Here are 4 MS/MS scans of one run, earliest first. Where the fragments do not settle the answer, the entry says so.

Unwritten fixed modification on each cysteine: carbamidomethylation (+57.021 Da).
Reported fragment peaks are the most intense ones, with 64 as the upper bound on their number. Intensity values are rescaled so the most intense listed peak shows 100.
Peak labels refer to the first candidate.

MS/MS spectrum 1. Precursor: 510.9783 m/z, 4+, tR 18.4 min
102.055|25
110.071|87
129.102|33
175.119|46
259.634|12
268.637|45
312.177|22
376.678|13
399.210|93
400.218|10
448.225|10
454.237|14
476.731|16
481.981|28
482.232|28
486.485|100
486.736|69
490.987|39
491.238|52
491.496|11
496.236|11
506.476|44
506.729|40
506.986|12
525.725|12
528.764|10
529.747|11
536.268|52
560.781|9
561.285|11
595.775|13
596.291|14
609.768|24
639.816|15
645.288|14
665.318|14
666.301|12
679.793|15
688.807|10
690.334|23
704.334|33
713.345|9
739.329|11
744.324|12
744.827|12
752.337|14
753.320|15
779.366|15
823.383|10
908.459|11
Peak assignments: y(1) 175.119, y(2) 312.177, y(3) 399.210, y(4) 536.268, y(4)++ 268.637, y(5) 665.318, y(6) 752.337, y(6)++ 376.678, y(7) 823.383, y(9)++ 496.236, b(4) 454.237, b(9)++ 525.725, b(11)++ 609.768, b(12)++ 645.288, b(13)++ 688.807, b(14)++ 753.320, y(4)-H2O++ 259.634, b(8)-H3PO4++ 448.225, b(9)-H3PO4++ 476.731, b(11)-H3PO4++ 560.781, b(12)-H3PO4++ 596.291, b(13)-H3PO4++ 639.816, b(13)-H2O++ 679.793, b(14)-H3PO4++ 704.334, b(14)-H2O++ 744.324, a(1) 102.055, precursor-H3PO4++++ 486.485, precursor-H2O++++ 506.476, precursor-NH3++++ 506.729, imm H 110.071, precursor-H3PO4++++ 13C 486.736, b(11)-H3PO4++ 13C 561.285, b(14)-H2O++ 13C 744.827
Match: ERAPS[Phospho]ERSGPAASEHSHR
How sure: moderate, 65%
Next best: ERAPSERS[Phospho]GPAASEHSHR (very weak, 35%)
Localization is not certain.

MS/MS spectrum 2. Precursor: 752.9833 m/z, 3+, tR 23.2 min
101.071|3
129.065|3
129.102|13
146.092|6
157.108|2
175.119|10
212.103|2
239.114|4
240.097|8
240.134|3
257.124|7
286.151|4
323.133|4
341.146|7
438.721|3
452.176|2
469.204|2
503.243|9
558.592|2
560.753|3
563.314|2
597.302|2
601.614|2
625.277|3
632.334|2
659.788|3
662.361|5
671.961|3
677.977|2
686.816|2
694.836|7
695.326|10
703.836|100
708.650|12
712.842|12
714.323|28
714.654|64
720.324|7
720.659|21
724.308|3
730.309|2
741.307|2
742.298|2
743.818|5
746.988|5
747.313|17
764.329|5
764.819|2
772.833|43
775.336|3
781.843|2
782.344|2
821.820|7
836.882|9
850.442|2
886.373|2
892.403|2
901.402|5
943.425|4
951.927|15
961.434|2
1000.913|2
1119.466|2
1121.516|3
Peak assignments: y(1) 175.119, y(6)++ 438.721, y(7)++ 503.243, y(8)++ 560.753, y(9)++ 625.277, y(12)++ 821.820, y(15)++ 1000.913, b(2) 257.124, y(1)-H2O 157.108, y(2)-H2O 286.151, y(10)-H3PO4++ 659.788, y(11)-H3PO4++ 724.308, y(12)-H3PO4++ 772.833, y(13)-H3PO4++ 836.882, y(14)-H3PO4++ 901.402, y(15)-H3PO4++ 951.927, b(2)-H2O 239.114, b(2)-NH3 240.097, b(3)-NH3 341.146, b(4)-H2O 469.204, b(5)-H2O 597.302, b(6)-NH3 695.326, a(1) 101.071, precursor-H3PO4+++ 720.324, precursor-H2O+++ 746.988, precursor-NH3+++ 747.313
Match: QQTEKPES[Phospho]EDEWERTER
How sure: very strong, 99%
Elemental formula: C89H138N27O40P
Bonds covered: 7 of 16

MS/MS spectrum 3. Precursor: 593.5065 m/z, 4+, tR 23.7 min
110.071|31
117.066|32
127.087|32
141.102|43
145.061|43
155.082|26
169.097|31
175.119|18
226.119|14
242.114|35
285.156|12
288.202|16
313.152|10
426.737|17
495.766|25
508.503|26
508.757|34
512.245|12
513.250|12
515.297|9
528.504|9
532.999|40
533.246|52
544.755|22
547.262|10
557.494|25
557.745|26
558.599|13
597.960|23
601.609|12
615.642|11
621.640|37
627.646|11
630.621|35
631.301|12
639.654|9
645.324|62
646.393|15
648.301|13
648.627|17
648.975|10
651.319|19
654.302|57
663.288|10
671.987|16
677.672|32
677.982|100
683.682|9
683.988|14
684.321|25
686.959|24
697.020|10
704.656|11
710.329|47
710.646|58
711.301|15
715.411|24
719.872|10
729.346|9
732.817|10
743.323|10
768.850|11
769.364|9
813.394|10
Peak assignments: y(1) 175.119, y(2) 288.202, y(6) 646.393, y(7) 813.394, y(16)+++ 663.288, y(17)+++ 686.959, y(18)+++ 710.646, y(19)++++ 557.494, b(2) 145.061, b(3) 242.114, b(4) 313.152, b(13)++ 711.301, y(5)-H2O 515.297, y(7)-H3PO4 715.411, y(8)-H3PO4++ 426.737, y(13)-H2O++ 768.850, y(13)-NH3++ 769.364, a(2) 117.066, a(4) 285.156, GPA internal 226.119, imm H 110.071, y(19)++++ 13C 557.745
Match: SGPAAS[Phospho]EHSHRSHHS[Phospho]LASSLR
How sure: very weak, 25%
Next best: SGPAASEHS[Phospho]HRSHHS[Phospho]LASSLR (very weak, 25%); SGPAASEHSHRS[Phospho]HHS[Phospho]LASSLR (very weak, 15%); SGPAAS[Phospho]EHSHRSHHSLAS[Phospho]SLR (very weak, 5%)
Localization is not certain.

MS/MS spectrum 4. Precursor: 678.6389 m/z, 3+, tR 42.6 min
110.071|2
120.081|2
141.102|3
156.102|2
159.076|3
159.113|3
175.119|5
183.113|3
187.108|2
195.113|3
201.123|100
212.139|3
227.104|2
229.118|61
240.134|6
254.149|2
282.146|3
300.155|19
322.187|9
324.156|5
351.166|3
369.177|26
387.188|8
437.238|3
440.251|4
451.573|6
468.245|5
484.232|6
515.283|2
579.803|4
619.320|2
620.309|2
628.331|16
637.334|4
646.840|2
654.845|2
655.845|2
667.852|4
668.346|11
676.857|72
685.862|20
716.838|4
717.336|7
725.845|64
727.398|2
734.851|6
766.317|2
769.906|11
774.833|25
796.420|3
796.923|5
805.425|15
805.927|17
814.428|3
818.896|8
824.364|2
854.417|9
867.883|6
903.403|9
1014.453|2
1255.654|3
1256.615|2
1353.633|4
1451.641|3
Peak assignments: y(1) 175.119, y(2) 322.187, y(12)++ 774.833, y(13)++ 824.364, y(14)++ 867.883, y(15)++ 903.403, b(2) 229.118, b(3) 300.155, b(4) 387.188, y(8)-H3PO4 1014.453, y(11)-H3PO4 1353.633, y(12)-H3PO4++ 725.845, y(12)-NH3++ 766.317, y(14)-H3PO4++ 818.896, y(15)-H3PO4++ 854.417, b(3)-H2O 282.146, b(4)-H2O 369.177, b(5)-H2O 468.245, a(2) 201.123, AS internal 159.076, SV-CO internal 159.113, SV internal 187.108, PP internal 195.113, PE internal 227.104, PPE internal 324.156, PPEL internal 437.238, imm F 120.081
Match: DLASVPPELTAS[Phospho]RQS[Phospho]FR
How sure: weak, 60%
Next best: DLASVPPELT[Phospho]ASRQS[Phospho]FR (very weak, 25%); DLASVPPELT[Phospho]AS[Phospho]RQSFR (very weak, 15%)
Localization is not certain.

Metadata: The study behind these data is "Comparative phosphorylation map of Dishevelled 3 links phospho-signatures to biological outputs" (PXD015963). Sample organism: Homo sapiens. Sample conditions: strain: HEK293T; material: cells, anti-FLAG immunoprecipitate (DVL3 gel band); genotype: FLAG-DVL3 overexpression; treatment: CK1ε co-expression; extract: TiO2 phosphopeptide enrichment. Enzymatic digestion was performed using trypsin. The instrument in this experiment was LTQ Orbitrap Elite; ions were fragmented by HCD.